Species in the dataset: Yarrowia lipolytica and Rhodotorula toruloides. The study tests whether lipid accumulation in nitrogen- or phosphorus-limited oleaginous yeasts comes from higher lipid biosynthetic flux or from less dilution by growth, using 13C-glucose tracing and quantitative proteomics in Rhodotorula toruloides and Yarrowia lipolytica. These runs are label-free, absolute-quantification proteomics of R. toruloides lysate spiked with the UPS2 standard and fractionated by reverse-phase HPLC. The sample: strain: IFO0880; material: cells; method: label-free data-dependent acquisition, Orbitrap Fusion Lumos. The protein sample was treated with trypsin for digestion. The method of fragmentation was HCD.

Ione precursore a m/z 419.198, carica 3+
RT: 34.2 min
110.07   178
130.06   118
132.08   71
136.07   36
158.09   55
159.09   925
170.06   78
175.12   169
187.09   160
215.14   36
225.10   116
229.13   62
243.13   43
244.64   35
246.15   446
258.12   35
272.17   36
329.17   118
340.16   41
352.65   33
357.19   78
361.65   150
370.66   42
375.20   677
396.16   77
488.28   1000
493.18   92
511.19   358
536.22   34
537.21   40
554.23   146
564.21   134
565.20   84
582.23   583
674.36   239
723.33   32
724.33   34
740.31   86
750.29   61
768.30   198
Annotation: y1 175.12, y2 246.15, y3 375.20, y4 488.28, y4^2+ 244.64, y5 674.36, b2 225.10, b4 396.16, b5 511.19, b6 582.23, b7 768.30, y1-17 158.09, y2-17 229.13, y3-18 357.19, y5-17^2+ 329.17, b5-18 493.18, b6-18 564.21, b6-17 565.20, b7-18 750.29, a6 554.23, a7 740.31, internal-LE-28 215.14, internal-LE 243.13, internal-AW 258.12, imm. H 110.07, imm. W 159.09
Peptide matches:
* HSNGDAWLEAR: 99%
Mods: none | Elemental formula: C53H78N18O18 | Calculated monoisotopic mass: 1254.5741 Da | Explained intensity: 87% | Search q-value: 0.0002 | Order not fixed by the main ion series: H1-S2, N3-G4